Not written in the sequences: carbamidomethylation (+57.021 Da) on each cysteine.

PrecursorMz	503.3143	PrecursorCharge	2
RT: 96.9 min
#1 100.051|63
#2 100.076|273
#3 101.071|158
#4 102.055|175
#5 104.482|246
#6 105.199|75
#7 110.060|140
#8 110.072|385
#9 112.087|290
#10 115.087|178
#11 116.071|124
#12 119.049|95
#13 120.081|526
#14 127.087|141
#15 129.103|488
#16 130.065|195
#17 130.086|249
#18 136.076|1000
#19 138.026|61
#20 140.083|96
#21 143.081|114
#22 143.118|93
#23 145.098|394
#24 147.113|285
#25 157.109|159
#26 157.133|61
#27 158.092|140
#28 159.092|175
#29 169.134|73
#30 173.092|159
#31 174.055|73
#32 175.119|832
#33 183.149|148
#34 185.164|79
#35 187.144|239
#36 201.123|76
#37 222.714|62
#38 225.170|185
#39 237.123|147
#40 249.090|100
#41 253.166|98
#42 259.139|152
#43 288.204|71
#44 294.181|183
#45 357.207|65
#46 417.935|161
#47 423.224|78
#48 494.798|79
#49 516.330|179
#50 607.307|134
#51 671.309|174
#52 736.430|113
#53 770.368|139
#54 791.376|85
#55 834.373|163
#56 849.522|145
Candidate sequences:
* RLFVLTTR (firm)
Elemental formula: C46H80N14O11
Calculated monoisotopic mass: 1004.6131 Da
Error: +0.9 ppm
Cleavages seen: 4 of 7
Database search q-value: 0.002
Protein match: Amino-acid acetyltransferase (argA, A0ABR4RHQ3)
Position in protein: 405-412
Protein's organism: Bordetella bronchiseptica
Measured neutral mass: 1004.614 Da
Marked peaks:
#1 100.051|63 <unknown>
#2 100.076|273 <unknown>
#3 101.071|158 <unknown>
#4 102.055|175 <unknown>
#5 104.482|246 <unknown>
#6 105.199|75 <unknown>
#7 110.060|140 <unknown>
#8 110.072|385 <unknown>
#9 112.087|290 <imm(R-NH3)>
#10 115.087|178 <unknown>
#11 116.071|124 <unknown>
#12 119.049|95 <unknown>
#13 120.081|526 <imm(F)>
#14 127.087|141 <unknown>
#15 129.103|488 <unknown>
#16 130.065|195 <unknown>
#17 130.086|249 <unknown>
#18 136.076|1000 <unknown>
#19 138.026|61 <unknown>
#20 140.083|96 <unknown>
#21 143.081|114 <unknown>
#22 143.118|93 <unknown>
#23 145.098|394 <unknown>
#24 147.113|285 <unknown>
#25 157.109|159 <y1-H2O>
#26 157.133|61 <unknown>
#27 158.092|140 <y1-NH3>
#28 159.092|175 <unknown>
#29 169.134|73 <unknown>
#30 173.092|159 <unknown>
#31 174.055|73 <unknown>
#32 175.119|832 <y1>
#33 183.149|148 <unknown>
#34 185.164|79 <unknown>
#35 187.144|239 <unknown>
#36 201.123|76 <unknown>
#37 222.714|62 <unknown>
#38 225.170|185 <unknown>
#39 237.123|147 <unknown>
#40 249.090|100 <unknown>
#41 253.166|98 <b2-NH3>
#42 259.139|152 <y2-NH3>
#43 288.204|71 <unknown>
#44 294.181|183 <unknown>
#45 357.207|65 <unknown>
#46 417.935|161 <unknown>
#47 423.224|78 <unknown>
#48 494.798|79 <p-NH3^2+>
#49 516.330|179 <b4>
#50 607.307|134 <unknown>
#51 671.309|174 <unknown>
#52 736.430|113 <y6>
#53 770.368|139 <unknown>
#54 791.376|85 <unknown>
#55 834.373|163 <unknown>
#56 849.522|145 <y7>

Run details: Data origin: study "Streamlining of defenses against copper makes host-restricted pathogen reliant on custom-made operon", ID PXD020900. Sample organism: Bordetella bronchiseptica. The sample: material: cells; medium: Stainer-Scholte medium. The protein sample was treated with trypsin for digestion. MS instrument: Q Exactive.